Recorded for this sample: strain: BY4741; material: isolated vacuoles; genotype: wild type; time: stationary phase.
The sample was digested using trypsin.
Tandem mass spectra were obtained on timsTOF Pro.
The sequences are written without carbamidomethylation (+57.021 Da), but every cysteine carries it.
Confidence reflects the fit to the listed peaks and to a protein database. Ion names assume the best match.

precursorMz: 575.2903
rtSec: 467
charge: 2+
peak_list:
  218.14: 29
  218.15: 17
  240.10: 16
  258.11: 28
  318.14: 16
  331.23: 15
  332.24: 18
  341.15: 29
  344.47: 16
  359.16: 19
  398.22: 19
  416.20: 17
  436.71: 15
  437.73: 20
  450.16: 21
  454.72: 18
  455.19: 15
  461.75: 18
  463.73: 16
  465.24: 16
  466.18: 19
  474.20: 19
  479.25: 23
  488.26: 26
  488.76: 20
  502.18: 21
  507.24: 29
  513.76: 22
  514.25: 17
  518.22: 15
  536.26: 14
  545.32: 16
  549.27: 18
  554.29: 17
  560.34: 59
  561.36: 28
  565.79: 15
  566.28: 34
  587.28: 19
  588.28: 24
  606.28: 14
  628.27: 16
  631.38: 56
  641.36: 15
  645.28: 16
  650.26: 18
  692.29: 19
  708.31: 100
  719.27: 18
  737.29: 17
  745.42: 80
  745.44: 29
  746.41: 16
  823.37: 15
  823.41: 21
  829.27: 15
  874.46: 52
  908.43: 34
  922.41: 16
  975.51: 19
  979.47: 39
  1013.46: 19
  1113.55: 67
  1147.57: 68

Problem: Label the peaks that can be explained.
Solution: 218.15 [y2] | 331.23 [y3] | 560.34 [y6] | 631.38 [y7] | 745.42 [y8] | 874.46 [y9] | 437.73 [y9^2+] | 975.51 [y10] | 488.26 [y10^2+] | 479.25 [y10-H2O^2+] | 258.11 [b3-H2O] | 502.18 [b5-NH3] | 566.28 [parent-H2O^2+]

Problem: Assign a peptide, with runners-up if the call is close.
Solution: SSTENASAAIAK, probability 0.99

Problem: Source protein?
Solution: Importin subunit beta-3 (PSE1, P32337), residues 962 to 973.

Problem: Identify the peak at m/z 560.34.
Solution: m/z 560.34 corresponds to y6, i.e. the last 6 residues (SAAIAK), charge 1+.

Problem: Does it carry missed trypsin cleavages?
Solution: Count: 0.

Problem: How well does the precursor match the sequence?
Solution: Compared with the calculated m/z (575.2909), the error amounts to -1.1 ppm.